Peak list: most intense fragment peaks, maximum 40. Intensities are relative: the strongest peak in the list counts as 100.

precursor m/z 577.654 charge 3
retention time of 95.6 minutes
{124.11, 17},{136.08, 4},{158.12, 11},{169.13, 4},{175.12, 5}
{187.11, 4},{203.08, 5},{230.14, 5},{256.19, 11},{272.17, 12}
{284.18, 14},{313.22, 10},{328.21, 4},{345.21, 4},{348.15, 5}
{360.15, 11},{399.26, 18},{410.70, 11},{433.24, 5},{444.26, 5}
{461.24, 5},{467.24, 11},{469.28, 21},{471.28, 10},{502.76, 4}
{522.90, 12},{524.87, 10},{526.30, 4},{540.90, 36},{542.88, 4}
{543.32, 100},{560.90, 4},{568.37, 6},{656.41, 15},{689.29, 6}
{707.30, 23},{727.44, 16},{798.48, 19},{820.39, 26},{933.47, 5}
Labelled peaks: y1 175.12, y5 543.32, y5++ 272.17, y6 656.41, y7 727.44, y8 798.48, b3 360.15, b6 707.30, b7 820.39, b8 933.47, y5-NH3 526.30, b6-H2O 689.29, internal-PSY 348.15, internal-PSYL 461.24, immonium Y 136.08
Possible sequences: {"PFDPSYLLAALPVTAR": "99%"}
Bond coverage: 8 of 15; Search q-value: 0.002; Protein: Pyruvate-flavodoxin oxidoreductase (THSYN_04340, A0A2K8U3Z8); Protein positions: 309-324; Protein's organism: Candidatus Thiodictyon

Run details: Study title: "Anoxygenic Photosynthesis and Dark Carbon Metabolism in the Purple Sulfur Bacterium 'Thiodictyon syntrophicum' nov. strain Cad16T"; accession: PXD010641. The sample analysed here came from Candidatus Thiodictyon syntrophicum str. Cad16. Purple sulfur bacterium str. Cad16T cultures were incubated in dialysis bags in the Lake Cadagno chemocline for three months. Samples were taken during day (light) and night (dark) to compare the proteome by label-free quantitative proteomics. Experimental condition: strain: Cad16T; genome: GCA_002813775.1; material: cells from in situ dialysis bag culture; medium: autotrophic Pfennig's medium II; setting: Lake Cadagno chemocline, in situ. The sample was digested using trypsin. The spectra come from Q Exactive, and fragmentation was by HCD.